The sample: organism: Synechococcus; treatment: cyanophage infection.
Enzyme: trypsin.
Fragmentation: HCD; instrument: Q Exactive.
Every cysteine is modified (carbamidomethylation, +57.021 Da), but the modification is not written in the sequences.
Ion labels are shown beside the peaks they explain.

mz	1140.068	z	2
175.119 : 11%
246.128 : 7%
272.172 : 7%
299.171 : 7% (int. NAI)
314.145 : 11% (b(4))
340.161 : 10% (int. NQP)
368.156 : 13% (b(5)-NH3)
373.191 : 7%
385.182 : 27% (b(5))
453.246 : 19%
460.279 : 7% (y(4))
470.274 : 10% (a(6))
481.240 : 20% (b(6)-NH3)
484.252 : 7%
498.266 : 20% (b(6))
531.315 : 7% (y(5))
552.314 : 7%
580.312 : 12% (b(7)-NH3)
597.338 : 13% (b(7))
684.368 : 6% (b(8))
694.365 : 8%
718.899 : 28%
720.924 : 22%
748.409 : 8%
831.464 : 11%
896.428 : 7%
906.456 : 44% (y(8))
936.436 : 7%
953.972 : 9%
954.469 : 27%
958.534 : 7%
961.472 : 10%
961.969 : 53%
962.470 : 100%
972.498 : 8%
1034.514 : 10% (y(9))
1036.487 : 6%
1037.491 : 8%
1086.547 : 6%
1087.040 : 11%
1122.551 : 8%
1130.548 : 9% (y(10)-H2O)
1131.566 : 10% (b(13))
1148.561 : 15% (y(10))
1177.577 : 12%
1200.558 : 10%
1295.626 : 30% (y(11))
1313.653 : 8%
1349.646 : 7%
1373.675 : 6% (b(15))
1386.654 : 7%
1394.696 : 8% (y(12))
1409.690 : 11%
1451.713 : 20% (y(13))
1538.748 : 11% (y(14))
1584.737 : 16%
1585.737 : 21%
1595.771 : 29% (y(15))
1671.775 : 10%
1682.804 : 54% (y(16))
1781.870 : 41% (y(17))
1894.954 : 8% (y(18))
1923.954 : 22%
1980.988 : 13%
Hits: {"AGANAIVSGSGVFNQPDYAEAIK": 0.99}
Chemical formula: C100H155N27O34
Explained intensity: 45%
Cleavages seen: 14 of 22
Residues the ladder does not order: A1-N4, P16-Y18, E20-K23